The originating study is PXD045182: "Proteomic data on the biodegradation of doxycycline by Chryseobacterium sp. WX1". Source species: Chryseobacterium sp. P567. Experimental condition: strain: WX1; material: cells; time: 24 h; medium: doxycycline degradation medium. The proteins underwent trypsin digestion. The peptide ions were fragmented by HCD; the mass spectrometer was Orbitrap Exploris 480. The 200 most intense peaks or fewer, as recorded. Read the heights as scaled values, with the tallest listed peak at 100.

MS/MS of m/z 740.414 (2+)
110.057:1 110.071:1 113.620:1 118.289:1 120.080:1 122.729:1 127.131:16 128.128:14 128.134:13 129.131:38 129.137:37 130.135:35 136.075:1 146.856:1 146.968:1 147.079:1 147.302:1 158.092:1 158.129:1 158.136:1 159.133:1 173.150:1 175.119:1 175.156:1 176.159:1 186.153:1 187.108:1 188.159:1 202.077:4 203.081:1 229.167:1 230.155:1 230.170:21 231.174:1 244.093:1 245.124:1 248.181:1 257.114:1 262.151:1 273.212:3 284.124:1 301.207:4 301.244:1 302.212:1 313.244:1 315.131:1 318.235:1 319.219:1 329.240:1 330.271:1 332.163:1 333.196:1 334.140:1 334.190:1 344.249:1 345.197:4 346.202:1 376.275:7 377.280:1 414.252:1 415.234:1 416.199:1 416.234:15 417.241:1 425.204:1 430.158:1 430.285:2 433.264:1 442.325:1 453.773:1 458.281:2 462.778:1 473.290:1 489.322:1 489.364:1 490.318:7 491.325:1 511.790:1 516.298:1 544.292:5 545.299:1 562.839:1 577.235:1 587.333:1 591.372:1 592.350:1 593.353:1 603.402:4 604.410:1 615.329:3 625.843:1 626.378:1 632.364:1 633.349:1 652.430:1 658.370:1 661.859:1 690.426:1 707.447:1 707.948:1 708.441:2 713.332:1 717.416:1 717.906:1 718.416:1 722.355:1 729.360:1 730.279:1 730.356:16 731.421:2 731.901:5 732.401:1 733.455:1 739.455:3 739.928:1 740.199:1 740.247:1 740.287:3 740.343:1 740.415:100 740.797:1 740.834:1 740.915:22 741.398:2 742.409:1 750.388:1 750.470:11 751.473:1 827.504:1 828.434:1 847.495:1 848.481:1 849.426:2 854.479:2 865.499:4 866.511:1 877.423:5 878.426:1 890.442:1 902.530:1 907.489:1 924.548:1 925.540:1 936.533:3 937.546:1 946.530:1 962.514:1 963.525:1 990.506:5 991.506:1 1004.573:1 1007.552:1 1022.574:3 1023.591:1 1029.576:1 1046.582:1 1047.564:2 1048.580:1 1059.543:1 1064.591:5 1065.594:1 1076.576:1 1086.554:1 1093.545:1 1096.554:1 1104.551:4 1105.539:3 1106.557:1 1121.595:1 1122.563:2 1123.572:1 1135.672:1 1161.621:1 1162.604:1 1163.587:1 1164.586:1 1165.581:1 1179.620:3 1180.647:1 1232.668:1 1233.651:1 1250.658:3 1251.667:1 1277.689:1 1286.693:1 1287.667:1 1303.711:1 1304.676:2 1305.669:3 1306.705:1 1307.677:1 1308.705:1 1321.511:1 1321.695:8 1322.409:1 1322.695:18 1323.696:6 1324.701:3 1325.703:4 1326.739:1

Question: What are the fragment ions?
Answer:
- imm F, 120.08
- tag reporter, 127.13
- tag reporter, 128.13
- tag reporter, 128.13
- tag reporter, 129.13
- tag reporter, 129.14
- tag reporter, 130.14
- tag ion, 230.17
- tag ion 13C, 231.17
- DQ internal, 244.09
- a1+, 273.21
- b1+, 301.21
- b1+ 13C, 302.21
- DQA internal, 315.13
- ADF internal, 334.14
- y1+, 376.28
- y1+ 13C, 377.28
- b2+, 416.23
- b2+ 13C, 417.24
- DQAD internal, 430.16
- y2-NH3+, 473.29
- y2+, 490.32
- y2+ 13C, 491.33
- a3+, 516.30
- b3+, 544.29
- b3+ 13C, 545.30
- a4+, 587.33
- y3+, 603.40
- y3+ 13C, 604.41
- b4+, 615.33
- b5-NH3+, 713.33
- b5+, 730.36
- parent-NH3++, 731.90
- parent-NH3++ 13C, 732.40
- parent++, 740.42
- parent++ 13C, 740.92
- y4+, 750.47
- y4+ 13C, 751.47
- a6+, 849.43
- y5+, 865.50
- b6+, 877.42
- b6+ 13C, 878.43
- y6+, 936.53
- a7+, 962.51
- a7+ 13C, 963.53
- b7+, 990.51
- b7+ 13C, 991.51
- y7-H2O+, 1046.58
- y7-NH3+, 1047.56
- y7+, 1064.59
- y7+ 13C, 1065.59
- b8+, 1104.55
- y8+, 1179.62

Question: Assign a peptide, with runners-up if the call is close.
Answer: [+229.1629]-ADQADFLNK[+229.1629]
How sure: high

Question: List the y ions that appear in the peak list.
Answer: y1, y2, y3, y4, y5, y6, y7 and y8.